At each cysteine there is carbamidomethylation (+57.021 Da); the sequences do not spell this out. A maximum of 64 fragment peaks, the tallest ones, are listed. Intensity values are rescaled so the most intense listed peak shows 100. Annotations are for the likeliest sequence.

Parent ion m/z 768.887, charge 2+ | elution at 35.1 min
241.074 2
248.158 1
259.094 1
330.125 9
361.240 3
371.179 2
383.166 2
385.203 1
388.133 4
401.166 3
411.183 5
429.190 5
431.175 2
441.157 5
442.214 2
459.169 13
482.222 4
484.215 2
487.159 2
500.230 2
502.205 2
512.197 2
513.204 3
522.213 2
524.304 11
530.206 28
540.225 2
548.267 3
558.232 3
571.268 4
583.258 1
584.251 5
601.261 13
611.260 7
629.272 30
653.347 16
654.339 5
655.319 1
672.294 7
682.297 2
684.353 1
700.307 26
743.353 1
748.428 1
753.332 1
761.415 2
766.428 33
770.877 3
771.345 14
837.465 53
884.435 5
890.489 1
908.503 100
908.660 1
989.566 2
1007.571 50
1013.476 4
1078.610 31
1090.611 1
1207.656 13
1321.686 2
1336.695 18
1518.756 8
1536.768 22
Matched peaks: 248.158 y2 +TK, 361.240 y3 +L, 524.304 y4 +Y, 653.347 y5 +E, 766.428 y6 +I, 837.465 y7 +A, 908.503 y8 +A, 1007.571 y9 +V, 1078.610 y10 +A, 1207.656 y11 +E, 1336.695 y12 +E, 330.125 b3 +AEE, 459.169 b4 +E, 530.206 b5 +A, 629.272 b6 +V, 700.307 b7 +A, 771.345 b8 +A, 884.435 b9 +I, 1013.476 b10 +E, 748.428 y6-H2O, 890.489 y8-H2O, 989.566 y9-H2O, 441.157 b4-H2O, 512.197 b5-H2O, 611.260 b6-H2O, 682.297 b7-H2O, 753.332 b8-H2O, 431.175 a4, 743.353 a8, 1536.768 p, 385.203 int. AAIE, 388.133 int. EEE
Peptide call: AEEEAVAAIEYLTK (0.99)
Mods: none | Bond coverage: 11 of 13 | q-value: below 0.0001 | From protein: Dihydrolipoyl dehydrogenase (PDIGIT_LOCUS8031, A0A9W4XRK9) | Species: Periconia digitata | Precursor neutral mass: 1535.759 Da

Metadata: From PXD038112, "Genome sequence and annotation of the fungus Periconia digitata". The sample was sourced from Periconia digitata. Experimental condition: strain: Y3 (CNCM I-4278); material: mycelium. Enzyme: trypsin. Source instrument: timsTOF Pro.